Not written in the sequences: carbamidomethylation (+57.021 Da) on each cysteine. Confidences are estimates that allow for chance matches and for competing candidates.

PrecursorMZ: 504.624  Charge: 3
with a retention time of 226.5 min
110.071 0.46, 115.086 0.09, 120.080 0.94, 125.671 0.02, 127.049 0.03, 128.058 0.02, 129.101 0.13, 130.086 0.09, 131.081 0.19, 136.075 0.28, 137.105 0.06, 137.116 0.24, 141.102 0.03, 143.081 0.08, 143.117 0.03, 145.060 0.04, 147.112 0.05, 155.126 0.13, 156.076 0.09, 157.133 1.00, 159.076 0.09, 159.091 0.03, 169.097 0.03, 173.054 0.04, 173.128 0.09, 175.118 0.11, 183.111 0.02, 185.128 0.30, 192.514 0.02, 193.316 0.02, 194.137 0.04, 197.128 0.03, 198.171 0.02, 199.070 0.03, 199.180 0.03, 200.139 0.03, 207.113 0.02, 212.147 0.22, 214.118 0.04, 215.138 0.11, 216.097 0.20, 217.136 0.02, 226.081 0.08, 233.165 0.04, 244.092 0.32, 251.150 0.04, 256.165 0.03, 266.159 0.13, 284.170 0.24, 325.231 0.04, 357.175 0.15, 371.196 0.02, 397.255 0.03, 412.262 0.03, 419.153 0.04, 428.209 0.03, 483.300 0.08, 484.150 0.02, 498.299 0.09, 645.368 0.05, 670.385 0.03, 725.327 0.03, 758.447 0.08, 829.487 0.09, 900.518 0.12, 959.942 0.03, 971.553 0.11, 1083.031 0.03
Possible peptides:
#1 AIN[+0.9840]QIAAALFTIHK: 0.60
#2 AINQ[+0.9840]IAAALFTIHK: 0.35
Protein: Nck-associated protein 1 (NCKAP1, Q9Y2A7)
Protein positions: 1035-1048
Taxon: Homo sapiens
Precursor neutral mass: 1510.850 Da
Explained peaks, assuming the first: Imm-H 110.071 | int(AA-CO) 115.086 | Imm-F 120.080 | y(1)-H2O 129.101 | y(1)-NH3 130.086 | int(AA) 143.081 | y(1) 147.112 | a(2) 157.133 | b(2) 185.128 | int(TI-H2O) 197.128 | int(AAA) 214.118 | int(TI) 215.138 | int(N[+0.9840]Q-CO) 216.097 | int(N[+0.9840]Q) 244.092 | int(IH) 251.150 | int(IAA) 256.165 | y(2)-H2O 266.159 | y(2) 284.170 | int(IN[+0.9840]Q) 357.175 | y(3) 397.255 | b(4) 428.209 | y(4) 498.299 | y(5) 645.368 | y(6) 758.447 | y(7) 829.487 | y(8) 900.518 | y(9) 971.553

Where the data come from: The sample comes from Homo sapiens. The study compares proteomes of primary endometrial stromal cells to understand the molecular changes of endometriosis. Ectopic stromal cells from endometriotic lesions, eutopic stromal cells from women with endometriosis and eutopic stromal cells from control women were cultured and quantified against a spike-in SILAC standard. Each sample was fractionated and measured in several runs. Sample conditions: material: ectopic endometriotic stromal cells; method: SILAC spike-in standard, Q Exactive LC-MS/MS. Enzymatic digestion was performed using trypsin. Fragmentation | HCD.